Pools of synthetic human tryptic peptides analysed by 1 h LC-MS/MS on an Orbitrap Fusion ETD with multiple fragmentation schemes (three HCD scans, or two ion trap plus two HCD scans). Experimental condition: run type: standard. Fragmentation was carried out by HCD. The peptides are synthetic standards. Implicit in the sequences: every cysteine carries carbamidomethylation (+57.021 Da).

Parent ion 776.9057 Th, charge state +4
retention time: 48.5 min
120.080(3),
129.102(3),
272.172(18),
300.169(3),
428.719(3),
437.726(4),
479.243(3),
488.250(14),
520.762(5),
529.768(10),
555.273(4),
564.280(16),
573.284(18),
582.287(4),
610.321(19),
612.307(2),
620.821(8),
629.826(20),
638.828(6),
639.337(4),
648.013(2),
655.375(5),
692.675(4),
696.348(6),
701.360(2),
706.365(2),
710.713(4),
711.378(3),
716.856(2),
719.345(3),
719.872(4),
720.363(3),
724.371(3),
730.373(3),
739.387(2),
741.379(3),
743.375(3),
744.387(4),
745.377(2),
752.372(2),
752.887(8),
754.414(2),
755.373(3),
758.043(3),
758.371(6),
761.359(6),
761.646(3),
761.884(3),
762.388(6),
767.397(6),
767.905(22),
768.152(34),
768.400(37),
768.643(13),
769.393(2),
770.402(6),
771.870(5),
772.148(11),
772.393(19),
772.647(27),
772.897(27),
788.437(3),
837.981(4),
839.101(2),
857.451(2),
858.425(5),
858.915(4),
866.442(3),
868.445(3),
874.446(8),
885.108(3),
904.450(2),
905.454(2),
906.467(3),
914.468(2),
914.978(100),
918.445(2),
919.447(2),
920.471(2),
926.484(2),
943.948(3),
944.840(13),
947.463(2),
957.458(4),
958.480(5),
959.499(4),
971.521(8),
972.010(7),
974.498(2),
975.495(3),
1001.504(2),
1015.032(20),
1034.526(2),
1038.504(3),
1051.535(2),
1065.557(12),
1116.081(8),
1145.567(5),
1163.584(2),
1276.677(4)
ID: SRPTSMTLTTSLPNLLSAERLQFCPQR
Match probability: 90%
Modified residues: only the fixed ones | Formula: C132H222N40O42S2 | Calculated monoisotopic mass: 3103.5907 Da | Bond coverage: 10 of 26
Annotated peaks: 914.978 y15^2+ | 772.897 precursor-NH3^4+ 13C | 772.647 precursor-NH3^4+ | 1015.032 y17^2+ | 629.826 b12-H2O^2+ | 610.321 y15^3+ | 772.393 precursor-H2O^4+ | 573.284 b11-H2O^2+ | 488.250 b9^2+ | 1065.557 y18^2+ | 529.768 b10-H2O^2+ | 1116.081 y19^2+ | 752.887 y12^2+ | 971.521 y16^2+ | 874.446 b8 | 696.348 y11^2+ | 761.359 b7 | 638.828 b12^2+ | 958.480 b9-NH3 | 1145.567 b11-H2O | 744.387 b14^2+ | 437.726 b8^2+ | 710.713 y18^3+ | 1276.677 b12 | 582.287 b11^2+ | 906.467 y15-NH3^2+ | 479.243 b9-H2O^2+ | 866.442 y14^2+ | 428.719 b8-H2O^2+ | 975.495 b9 | 120.080 Imm-F | 648.013 y16^3+ | 857.451 b16^2+ | 1163.584 b11